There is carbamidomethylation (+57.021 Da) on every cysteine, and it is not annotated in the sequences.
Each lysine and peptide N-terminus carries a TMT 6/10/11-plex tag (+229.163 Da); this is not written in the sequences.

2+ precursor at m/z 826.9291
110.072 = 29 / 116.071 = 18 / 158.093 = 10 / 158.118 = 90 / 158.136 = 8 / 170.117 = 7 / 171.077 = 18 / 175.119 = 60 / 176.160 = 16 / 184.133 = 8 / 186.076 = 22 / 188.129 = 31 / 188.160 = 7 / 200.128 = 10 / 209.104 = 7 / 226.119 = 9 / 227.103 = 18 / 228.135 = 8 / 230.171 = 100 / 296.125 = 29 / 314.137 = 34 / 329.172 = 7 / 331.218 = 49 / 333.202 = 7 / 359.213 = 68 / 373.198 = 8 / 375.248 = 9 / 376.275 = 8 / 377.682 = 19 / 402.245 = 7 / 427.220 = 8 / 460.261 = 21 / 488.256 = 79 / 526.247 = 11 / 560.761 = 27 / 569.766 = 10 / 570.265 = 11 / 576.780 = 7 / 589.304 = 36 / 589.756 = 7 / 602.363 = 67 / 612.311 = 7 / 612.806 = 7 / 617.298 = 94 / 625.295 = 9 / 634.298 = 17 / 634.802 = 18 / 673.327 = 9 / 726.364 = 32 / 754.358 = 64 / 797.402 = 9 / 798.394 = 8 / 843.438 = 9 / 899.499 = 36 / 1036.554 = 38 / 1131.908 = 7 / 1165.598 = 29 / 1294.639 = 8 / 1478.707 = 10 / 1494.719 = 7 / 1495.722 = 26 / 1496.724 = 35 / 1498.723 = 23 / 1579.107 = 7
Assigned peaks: 175.119 (y1 +R), 402.245 (y3 +VQ), 602.363 (y5 +SI), 899.499 (y8 +APE), 1036.554 (y9 +H), 1165.598 (y10 +E), 1294.639 (y11 +E), 359.213 (b1 +E), 488.256 (b2 +E), 617.298 (b3 +E), 754.358 (b4 +H), 526.247 (b7(2+) +APE), 569.766 (b8(2+) +S), 158.093 (y1-17), 560.761 (b8-18(2+)), 331.218 (a1), 460.261 (a2), 589.304 (a3), 726.364 (a4), 209.104 (internal-HA), 227.103 (internal-PE), 228.135 (internal-VQ), 296.125 (internal-PES-18), 314.137 (internal-PES), 427.220 (internal-PESI), 110.072 (H immonium), 230.171 (whole tag), 570.265 (b8(2+) M+1)
First choice: EEEHAPESIVQR, probability 0.98
PTMs: only the fixed ones | Calculated monoisotopic mass: 1651.8369 Da | Share of listed intensity explained: 65% | Bonds covered: 8 of 11 | Protein: Cardiomyopathy-associated protein 5 (Cmya5, E9QLJ0) | Location: 531-542 | Organism: Mus musculus | Measured neutral mass: 1651.844 Da

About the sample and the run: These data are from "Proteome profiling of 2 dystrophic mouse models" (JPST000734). The material is from Mus musculus. Conditions of this sample: strain: C57BL/6 background; material: tibialis anterior muscle; health: mixed: healthy and Duchenne muscular dystrophy models; time: 16 weeks of age; multiplexed genotypes: wild type, mdx, mdx52 (3 mice each); fraction: IEF fraction 41. The peptides come from proteins digested with trypsin. Spectra were acquired by HCD fragmentation; the instrument was Q Exactive.